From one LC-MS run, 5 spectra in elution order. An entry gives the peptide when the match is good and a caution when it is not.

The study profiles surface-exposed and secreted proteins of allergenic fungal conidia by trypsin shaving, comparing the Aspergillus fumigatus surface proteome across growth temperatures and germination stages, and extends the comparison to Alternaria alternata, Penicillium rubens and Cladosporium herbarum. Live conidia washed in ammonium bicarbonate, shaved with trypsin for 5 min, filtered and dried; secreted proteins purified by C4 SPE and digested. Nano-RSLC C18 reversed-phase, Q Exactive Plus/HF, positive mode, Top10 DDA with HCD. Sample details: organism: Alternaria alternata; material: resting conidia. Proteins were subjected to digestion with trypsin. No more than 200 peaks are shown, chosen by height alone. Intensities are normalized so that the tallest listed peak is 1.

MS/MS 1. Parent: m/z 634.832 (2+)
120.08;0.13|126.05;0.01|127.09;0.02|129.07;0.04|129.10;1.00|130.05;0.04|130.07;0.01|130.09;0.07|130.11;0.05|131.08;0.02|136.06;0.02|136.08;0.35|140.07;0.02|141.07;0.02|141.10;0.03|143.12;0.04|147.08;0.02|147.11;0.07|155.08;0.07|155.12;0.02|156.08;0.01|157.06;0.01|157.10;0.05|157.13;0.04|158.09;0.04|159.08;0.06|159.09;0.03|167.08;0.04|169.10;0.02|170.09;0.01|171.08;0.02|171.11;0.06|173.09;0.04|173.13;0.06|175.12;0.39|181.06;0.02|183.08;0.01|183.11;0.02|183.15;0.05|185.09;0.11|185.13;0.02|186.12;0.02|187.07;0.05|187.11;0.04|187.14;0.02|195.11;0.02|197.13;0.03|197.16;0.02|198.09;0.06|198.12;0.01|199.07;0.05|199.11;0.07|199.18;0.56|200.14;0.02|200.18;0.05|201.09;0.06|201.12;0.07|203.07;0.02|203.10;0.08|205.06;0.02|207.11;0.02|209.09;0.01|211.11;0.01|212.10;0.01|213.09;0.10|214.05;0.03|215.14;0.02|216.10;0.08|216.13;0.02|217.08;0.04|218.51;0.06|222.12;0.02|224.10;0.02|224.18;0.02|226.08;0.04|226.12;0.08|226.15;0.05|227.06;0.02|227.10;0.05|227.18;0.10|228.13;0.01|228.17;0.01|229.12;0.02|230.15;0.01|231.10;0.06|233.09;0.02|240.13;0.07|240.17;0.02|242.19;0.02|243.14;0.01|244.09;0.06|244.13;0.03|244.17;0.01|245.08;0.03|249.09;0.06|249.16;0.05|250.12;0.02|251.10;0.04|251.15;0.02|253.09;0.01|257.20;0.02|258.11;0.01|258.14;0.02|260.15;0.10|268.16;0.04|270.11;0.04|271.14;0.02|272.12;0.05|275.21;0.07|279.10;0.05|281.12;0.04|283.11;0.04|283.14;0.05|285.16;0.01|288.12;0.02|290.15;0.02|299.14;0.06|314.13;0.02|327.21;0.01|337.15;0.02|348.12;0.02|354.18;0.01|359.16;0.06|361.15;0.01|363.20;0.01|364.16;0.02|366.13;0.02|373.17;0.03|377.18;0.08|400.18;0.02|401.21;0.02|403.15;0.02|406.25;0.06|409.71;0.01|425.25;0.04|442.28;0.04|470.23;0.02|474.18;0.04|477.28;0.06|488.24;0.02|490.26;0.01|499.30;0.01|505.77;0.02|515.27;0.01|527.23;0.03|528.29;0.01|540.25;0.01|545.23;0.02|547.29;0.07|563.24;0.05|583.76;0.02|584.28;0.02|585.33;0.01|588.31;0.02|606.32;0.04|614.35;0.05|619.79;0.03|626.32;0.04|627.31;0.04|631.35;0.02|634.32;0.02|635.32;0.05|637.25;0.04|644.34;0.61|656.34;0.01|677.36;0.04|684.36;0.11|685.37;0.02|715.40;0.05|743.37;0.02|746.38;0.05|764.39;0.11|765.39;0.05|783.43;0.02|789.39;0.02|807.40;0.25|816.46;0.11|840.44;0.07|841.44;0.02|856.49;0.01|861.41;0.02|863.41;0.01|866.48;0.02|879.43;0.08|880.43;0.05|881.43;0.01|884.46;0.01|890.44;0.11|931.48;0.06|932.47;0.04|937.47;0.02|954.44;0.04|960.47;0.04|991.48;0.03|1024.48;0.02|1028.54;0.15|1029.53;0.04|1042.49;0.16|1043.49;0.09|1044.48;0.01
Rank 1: LIYDSAEAMKK - 99%
Matched peaks: 147.11 (y1) | 275.21 (y2) | 406.25 (y3) | 477.28 (y4) | 606.32 (y5) | 677.36 (y6) | 764.39 (y7) | 879.43 (y8) | 1042.49 (y9) | 227.18 (b2) | 863.41 (b8) | 129.10 (y1-H2O) | 130.09 (y1-NH3) | 257.20 (y2-H2O) | 588.31 (y5-H2O) | 746.38 (y7-H2O) | 861.41 (y8-H2O) | 1024.48 (y9-H2O) | 199.18 (a2) | 626.32 (prec-NH3 2+) | 270.11 (internal SAE-H2O) | 272.12 (internal AEA) | 288.12 (internal SAE) | 348.12 (internal YDS-H2O) | 359.16 (internal SAEA) | 366.13 (internal YDS) | 403.15 (internal DSAE) | 136.08 (immonium Y) | 200.18 (a2 13C) | 765.39 (y7 13C) | 880.43 (y8 13C) | 881.43 (y8 13C2) | 1043.49 (y9 13C)

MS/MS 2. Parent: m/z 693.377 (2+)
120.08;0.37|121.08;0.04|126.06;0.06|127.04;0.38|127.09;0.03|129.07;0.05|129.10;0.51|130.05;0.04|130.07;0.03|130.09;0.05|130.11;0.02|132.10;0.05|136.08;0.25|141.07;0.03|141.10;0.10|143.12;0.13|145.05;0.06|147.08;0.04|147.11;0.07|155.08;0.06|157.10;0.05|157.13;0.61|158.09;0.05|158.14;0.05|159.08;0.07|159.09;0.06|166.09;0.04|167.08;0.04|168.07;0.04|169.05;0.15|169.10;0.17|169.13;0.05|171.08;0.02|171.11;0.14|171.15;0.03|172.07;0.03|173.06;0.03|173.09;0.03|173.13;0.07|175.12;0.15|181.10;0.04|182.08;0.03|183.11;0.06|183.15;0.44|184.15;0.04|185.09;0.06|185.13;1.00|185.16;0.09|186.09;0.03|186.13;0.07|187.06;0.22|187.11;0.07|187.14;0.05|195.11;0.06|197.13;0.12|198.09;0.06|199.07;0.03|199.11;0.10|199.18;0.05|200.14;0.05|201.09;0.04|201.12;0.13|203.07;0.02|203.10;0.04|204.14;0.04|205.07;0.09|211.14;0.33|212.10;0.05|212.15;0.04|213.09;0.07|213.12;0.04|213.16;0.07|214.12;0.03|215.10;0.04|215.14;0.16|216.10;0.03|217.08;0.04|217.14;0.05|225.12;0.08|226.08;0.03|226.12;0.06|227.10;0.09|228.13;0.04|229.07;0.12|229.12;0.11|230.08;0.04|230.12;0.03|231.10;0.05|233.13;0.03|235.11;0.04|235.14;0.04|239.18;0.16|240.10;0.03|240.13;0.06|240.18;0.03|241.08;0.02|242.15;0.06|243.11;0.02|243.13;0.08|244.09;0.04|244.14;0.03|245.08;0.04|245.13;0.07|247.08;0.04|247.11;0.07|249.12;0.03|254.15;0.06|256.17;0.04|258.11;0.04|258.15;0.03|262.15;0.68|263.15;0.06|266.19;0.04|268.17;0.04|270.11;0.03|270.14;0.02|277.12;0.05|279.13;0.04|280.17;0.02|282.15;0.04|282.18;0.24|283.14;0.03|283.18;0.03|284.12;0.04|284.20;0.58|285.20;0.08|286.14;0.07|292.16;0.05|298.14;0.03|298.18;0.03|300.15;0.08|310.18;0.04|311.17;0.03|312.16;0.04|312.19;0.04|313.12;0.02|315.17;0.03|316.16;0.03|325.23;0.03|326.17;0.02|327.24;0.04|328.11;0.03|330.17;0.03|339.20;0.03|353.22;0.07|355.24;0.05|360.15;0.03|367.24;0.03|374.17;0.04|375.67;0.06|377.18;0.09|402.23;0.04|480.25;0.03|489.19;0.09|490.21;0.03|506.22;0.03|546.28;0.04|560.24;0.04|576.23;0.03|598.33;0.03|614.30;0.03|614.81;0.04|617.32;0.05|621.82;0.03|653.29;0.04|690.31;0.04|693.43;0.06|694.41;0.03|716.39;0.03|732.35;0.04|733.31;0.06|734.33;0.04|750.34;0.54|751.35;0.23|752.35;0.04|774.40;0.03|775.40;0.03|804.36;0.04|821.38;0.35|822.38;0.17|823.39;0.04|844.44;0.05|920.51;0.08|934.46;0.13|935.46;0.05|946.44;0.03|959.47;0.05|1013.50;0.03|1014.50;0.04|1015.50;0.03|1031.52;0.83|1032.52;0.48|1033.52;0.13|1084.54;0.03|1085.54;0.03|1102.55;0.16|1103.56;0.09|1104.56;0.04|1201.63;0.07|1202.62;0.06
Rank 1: AIVAPIAPFEDSR - 99%
Matched peaks: 175.12 (y1) | 262.15 (y2) | 377.18 (y3) | 506.22 (y4) | 653.29 (y5) | 750.34 (y6) | 375.67 (y6 2+) | 821.38 (y7) | 934.46 (y8) | 1031.52 (y9) | 1102.55 (y10) | 1201.63 (y11) | 185.13 (b2) | 284.20 (b3) | 355.24 (b4) | 158.09 (y1-NH3) | 360.15 (y3-NH3) | 489.19 (y4-NH3) | 733.31 (y6-NH3) | 804.36 (y7-NH3) | 1013.50 (y9-H2O) | 1014.50 (y9-NH3) | 1084.54 (y10-H2O) | 266.19 (b3-H2O) | 157.13 (a2) | 327.24 (a4) | 141.10 (internal AP-CO) | 143.12 (internal VA-CO) | 169.10 (internal AP) | 171.11 (internal VA) | 183.15 (internal PI-CO) | 185.16 (internal IV-CO) | 203.07 (internal DS) | 211.14 (internal PI) | 213.16 (internal IV) | 217.08 (internal ED-CO) | 245.08 (internal ED) | 245.13 (internal PF) | 249.12 (internal FE-CO) | 268.17 (internal VAP) | 277.12 (internal FE) | 282.18 (internal API) | 353.22 (internal APIA) | 374.17 (internal PFE) | 576.23 (internal PFEDS) | 120.08 (immonium F) | 121.08 (immonium F 13C) | 158.14 (a2 13C) | 184.15 (internal PI-CO 13C) | 212.15 (internal PI 13C) | 263.15 (y2 13C) | 283.18 (internal API 13C) | 285.20 (b3 13C) | 751.35 (y6 13C) | 752.35 (y6 13C2) | 822.38 (y7 13C) | 823.39 (y7 13C2) | 935.46 (y8 13C) | 1015.50 (y9-NH3 13C) | 1032.52 (y9 13C) | 1033.52 (y9 13C2) | 1085.54 (y10-H2O 13C) | 1103.56 (y10 13C) | 1104.56 (y10 13C2) | 1202.62 (y11 13C)

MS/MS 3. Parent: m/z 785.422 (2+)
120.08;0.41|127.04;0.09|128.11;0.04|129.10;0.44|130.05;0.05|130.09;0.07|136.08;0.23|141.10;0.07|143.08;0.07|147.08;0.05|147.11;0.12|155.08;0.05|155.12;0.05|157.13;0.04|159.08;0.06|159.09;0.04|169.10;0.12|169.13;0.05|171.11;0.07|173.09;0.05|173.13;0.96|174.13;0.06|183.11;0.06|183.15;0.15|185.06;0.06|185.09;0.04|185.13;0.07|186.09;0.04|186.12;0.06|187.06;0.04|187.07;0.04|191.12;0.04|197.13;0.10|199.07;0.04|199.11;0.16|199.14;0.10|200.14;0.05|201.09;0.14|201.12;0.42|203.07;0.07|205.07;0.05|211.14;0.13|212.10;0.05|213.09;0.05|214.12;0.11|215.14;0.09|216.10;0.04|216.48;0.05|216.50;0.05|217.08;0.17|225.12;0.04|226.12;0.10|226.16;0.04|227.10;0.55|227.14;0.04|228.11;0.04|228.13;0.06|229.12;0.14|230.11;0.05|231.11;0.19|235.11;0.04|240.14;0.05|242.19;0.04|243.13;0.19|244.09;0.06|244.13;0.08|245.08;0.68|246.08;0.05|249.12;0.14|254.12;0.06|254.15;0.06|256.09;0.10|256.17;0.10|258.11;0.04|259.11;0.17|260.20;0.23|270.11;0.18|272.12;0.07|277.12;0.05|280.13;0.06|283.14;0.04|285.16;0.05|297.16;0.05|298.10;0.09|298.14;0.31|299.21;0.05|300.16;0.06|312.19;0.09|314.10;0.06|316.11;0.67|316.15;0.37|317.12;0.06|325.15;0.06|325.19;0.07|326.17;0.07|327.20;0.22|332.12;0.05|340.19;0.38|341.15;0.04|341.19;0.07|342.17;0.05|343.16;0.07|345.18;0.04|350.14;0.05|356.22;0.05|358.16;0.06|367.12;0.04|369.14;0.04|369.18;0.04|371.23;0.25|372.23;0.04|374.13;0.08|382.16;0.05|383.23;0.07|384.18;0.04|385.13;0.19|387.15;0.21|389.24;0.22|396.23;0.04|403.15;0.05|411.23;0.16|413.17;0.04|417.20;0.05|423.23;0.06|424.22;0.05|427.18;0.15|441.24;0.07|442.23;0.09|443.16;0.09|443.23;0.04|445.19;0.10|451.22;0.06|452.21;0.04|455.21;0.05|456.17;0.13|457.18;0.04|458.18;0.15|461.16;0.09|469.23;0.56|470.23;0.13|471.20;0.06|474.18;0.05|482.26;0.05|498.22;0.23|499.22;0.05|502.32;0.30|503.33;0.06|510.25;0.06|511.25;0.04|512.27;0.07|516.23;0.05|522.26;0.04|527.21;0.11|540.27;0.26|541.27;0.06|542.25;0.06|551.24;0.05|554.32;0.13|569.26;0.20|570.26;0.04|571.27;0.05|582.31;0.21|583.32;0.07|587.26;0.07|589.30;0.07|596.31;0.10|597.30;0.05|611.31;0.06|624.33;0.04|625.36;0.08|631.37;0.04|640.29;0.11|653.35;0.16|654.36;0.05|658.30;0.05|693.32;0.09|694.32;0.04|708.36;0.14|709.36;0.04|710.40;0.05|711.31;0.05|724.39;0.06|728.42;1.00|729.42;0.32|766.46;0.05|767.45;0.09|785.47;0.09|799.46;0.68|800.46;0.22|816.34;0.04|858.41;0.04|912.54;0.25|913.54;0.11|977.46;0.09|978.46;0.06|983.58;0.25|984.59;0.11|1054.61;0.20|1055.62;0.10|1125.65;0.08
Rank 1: SIDEAAAIAPEIELK - 99%
Matched peaks: 147.11 (y1) | 260.20 (y2) | 389.24 (y3) | 502.32 (y4) | 631.37 (y5) | 728.42 (y6) | 799.46 (y7) | 912.54 (y8) | 983.58 (y9) | 1054.61 (y10) | 1125.65 (y11) | 201.12 (b2) | 316.15 (b3) | 445.19 (b4) | 516.23 (b5) | 587.26 (b6) | 129.10 (y1-H2O) | 130.09 (y1-NH3) | 242.19 (y2-H2O) | 371.23 (y3-H2O) | 710.40 (y6-H2O) | 554.32 (y11-H2O 2+) | 183.11 (b2-H2O) | 298.14 (b3-H2O) | 427.18 (b4-H2O) | 498.22 (b5-H2O) | 569.26 (b6-H2O) | 640.29 (b7-H2O) | 173.13 (a2) | 417.20 (a4) | 214.12 (internal AAA) | 256.17 (internal AAI) | 272.12 (internal EAA) | 298.10 (internal DEA-H2O) | 316.11 (internal DEA) | 327.20 (internal AAAI) | 340.19 (internal PEI) | 343.16 (internal EAAA) | 356.22 (internal IEL) | 358.16 (internal IDE) | 411.23 (internal IAPE) | 469.23 (internal PEIE) | 582.31 (internal PEIEL) | 174.13 (a2 13C) | 317.12 (internal DEA 13C) | 341.19 (internal PEI 13C) | 372.23 (y3-H2O 13C) | 470.23 (internal PEIE 13C) | 499.22 (b5-H2O 13C) | 503.33 (y4 13C) | 570.26 (b6-H2O 13C) | 583.32 (internal PEIEL 13C) | 729.42 (y6 13C) | 800.46 (y7 13C) | 913.54 (y8 13C) | 984.59 (y9 13C) | 1055.62 (y10 13C)

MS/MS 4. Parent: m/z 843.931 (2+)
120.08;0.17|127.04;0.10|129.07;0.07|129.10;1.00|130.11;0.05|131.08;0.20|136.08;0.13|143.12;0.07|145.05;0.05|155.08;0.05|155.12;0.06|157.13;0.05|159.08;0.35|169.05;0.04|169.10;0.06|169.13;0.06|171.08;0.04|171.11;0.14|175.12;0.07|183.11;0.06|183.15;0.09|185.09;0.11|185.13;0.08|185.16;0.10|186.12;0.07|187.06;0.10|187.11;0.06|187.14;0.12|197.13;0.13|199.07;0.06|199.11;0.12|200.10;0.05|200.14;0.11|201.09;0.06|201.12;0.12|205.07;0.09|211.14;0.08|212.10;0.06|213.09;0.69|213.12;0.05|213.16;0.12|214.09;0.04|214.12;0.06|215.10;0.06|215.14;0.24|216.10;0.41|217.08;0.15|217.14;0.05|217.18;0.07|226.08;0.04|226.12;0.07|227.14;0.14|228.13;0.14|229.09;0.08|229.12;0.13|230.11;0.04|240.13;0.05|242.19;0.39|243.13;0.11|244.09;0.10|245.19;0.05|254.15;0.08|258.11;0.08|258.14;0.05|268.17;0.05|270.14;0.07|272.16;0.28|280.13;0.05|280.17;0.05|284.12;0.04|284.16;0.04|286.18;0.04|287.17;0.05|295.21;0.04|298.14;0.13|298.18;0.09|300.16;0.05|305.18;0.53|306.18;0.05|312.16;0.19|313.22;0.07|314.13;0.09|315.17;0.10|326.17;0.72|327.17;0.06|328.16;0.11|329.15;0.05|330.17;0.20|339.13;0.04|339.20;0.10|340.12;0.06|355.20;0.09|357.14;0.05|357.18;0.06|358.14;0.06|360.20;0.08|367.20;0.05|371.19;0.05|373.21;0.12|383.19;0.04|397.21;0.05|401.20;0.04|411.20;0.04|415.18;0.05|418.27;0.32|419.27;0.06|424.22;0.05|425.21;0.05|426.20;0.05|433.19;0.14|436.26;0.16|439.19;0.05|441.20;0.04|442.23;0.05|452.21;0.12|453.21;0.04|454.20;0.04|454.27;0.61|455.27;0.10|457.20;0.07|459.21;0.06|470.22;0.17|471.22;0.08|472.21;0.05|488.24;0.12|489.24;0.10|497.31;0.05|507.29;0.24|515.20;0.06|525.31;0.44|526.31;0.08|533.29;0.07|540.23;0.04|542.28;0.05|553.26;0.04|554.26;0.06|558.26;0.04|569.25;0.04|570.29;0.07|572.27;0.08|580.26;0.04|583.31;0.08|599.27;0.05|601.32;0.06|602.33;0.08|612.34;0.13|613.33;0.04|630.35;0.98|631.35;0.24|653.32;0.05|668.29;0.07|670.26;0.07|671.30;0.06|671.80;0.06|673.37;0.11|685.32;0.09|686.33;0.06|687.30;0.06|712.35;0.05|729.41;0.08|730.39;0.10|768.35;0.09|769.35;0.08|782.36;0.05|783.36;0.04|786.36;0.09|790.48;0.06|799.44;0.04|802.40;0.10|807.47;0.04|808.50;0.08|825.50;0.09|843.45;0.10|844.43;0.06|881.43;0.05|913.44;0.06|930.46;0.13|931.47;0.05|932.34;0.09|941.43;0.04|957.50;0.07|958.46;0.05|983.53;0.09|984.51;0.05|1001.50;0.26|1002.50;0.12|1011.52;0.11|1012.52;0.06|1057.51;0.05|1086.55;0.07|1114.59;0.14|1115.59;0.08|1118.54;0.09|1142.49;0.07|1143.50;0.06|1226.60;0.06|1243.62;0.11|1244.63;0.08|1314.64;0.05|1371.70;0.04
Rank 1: TNVQELAQEAIENAR at M+1 - 90%
Matched peaks: 175.12 (y1) | 360.20 (y3) | 602.33 (y5) | 673.37 (y6) | 802.40 (y7) | 930.46 (y8) | 1001.50 (y9) | 1114.59 (y10) | 1243.62 (y11) | 1371.70 (y12) | 686.33 (y12 2+) | 216.10 (b2) | 315.17 (b3) | 572.27 (b5) | 472.21 (y4-NH3) | 913.44 (y8-NH3) | 1226.60 (y11-NH3) | 199.07 (b2-NH3) | 298.14 (b3-NH3) | 425.21 (b4-H2O) | 426.20 (b4-NH3) | 554.26 (b5-H2O) | 287.17 (a3) | 931.47 (y8 13C) | 1002.50 (y9 13C) | 1115.59 (y10 13C) | 1244.63 (y11 13C)

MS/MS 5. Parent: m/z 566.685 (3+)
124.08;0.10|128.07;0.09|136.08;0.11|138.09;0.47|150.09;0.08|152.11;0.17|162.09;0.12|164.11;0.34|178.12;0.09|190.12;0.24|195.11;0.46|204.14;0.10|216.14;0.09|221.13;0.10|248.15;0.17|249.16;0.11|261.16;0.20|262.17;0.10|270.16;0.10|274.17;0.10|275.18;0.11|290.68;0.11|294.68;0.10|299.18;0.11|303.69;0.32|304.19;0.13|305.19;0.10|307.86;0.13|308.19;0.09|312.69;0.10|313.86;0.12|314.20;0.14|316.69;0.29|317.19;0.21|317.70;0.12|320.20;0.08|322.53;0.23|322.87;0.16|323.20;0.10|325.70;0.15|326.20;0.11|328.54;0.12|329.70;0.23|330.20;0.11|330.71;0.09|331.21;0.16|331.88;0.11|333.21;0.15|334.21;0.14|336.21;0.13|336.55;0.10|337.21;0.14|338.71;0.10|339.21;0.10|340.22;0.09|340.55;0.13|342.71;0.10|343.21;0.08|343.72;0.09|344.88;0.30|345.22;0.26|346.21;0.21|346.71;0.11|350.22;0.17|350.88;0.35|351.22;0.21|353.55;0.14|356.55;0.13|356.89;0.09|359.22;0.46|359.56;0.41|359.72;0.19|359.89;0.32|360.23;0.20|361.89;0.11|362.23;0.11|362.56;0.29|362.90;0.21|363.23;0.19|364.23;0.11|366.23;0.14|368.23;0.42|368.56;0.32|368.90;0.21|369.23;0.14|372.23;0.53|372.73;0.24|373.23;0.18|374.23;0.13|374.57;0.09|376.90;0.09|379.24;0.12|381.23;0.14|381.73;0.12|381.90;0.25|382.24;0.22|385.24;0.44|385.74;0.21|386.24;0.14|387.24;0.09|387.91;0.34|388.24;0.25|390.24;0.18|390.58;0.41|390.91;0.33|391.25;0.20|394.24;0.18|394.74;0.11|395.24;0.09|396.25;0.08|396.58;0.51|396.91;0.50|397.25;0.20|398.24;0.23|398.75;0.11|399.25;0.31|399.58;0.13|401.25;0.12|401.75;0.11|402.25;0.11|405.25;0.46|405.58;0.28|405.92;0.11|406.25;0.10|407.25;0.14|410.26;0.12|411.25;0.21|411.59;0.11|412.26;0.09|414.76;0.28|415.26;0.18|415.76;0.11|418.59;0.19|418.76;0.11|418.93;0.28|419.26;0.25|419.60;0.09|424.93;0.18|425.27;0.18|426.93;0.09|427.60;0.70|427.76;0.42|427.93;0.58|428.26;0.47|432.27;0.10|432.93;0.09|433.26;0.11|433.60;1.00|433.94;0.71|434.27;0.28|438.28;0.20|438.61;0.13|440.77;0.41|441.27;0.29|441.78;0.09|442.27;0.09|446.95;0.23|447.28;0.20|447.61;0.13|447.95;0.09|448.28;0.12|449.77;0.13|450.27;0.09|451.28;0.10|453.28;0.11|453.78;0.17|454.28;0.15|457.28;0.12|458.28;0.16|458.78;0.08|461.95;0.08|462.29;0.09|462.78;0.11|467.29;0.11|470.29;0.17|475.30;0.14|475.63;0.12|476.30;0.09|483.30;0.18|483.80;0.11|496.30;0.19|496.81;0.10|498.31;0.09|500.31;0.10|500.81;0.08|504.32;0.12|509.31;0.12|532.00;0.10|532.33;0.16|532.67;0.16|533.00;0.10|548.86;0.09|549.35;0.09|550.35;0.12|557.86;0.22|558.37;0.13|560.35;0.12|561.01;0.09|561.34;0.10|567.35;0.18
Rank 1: unidentified